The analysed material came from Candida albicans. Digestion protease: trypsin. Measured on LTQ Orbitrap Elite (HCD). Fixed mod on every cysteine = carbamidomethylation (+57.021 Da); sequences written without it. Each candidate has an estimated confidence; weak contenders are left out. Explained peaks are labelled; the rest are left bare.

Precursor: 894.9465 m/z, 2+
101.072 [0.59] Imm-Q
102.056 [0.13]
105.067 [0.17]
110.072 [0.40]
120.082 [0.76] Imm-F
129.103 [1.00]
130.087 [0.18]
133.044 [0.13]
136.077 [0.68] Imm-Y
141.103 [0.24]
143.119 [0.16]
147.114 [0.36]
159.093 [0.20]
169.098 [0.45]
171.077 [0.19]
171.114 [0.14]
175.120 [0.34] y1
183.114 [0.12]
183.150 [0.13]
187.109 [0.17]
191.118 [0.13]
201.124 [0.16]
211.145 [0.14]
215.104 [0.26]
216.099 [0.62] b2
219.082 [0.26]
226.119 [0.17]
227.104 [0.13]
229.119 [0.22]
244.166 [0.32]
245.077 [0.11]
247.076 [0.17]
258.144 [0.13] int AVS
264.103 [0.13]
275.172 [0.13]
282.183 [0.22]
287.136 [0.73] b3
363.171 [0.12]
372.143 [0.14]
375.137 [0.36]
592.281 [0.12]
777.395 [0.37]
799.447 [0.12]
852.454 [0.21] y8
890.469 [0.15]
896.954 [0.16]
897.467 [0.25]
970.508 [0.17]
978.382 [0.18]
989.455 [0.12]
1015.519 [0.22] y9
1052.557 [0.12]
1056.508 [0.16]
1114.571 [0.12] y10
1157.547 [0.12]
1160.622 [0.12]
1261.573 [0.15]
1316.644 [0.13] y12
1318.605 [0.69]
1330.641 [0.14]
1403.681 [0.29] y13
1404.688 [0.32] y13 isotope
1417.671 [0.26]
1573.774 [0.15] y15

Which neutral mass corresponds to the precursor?
1787.878 Da [(m/z − 1.00728) × 2].

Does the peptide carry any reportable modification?
No, none to report.

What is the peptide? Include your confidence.
SQAVSSDVYLSAFGTTR, 0.99

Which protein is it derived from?
Protein FMP52, mitochondrial (FMP52, Q5AP65), residues 63 to 79.